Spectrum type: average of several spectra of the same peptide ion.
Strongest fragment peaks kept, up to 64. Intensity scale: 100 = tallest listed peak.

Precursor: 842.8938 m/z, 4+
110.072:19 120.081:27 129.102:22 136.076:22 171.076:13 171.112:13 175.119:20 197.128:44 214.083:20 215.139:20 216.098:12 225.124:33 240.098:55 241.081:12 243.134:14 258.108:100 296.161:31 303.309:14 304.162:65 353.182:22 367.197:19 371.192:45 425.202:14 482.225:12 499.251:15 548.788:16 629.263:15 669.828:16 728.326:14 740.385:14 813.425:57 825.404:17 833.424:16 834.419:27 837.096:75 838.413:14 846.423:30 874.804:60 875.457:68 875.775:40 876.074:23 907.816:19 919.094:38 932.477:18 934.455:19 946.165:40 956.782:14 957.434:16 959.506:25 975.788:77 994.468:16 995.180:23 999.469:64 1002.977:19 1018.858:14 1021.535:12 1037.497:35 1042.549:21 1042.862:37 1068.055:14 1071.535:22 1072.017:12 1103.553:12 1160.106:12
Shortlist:
1. TNLAGLMD[Carboxy]GYFHHEASIEGGQHLNVNVMNR | strong
PTMs: carboxylation on D8
Formula: C143H218N44O47S2
Theoretical neutral mass: 3367.5462 Da
Bonds covered: 9 of 29
Protein: Formate acetyltransferase 1 (pflB, P09373)
Location: 684-713
Order not fixed by the main ion series: T1-N2, L3-H12, E14-A15, S16-E18, G19-Q21, N24-N29
Explained peaks:
ion	m/z
immonium H	110.07
immonium F	120.08
immonium Y	136.08
y1	175.12
b2	216.10
y9^2+	548.79
y12^2+	669.83
y15-H2O^2+	825.40
y15^2+	834.42
y7	846.42
y17^2+	934.46
y8	959.51
y18-NH3^2+	994.47
y18^2+	1002.98

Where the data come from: The sample analysed here came from Escherichia coli. Peptide fragmentation: HCD.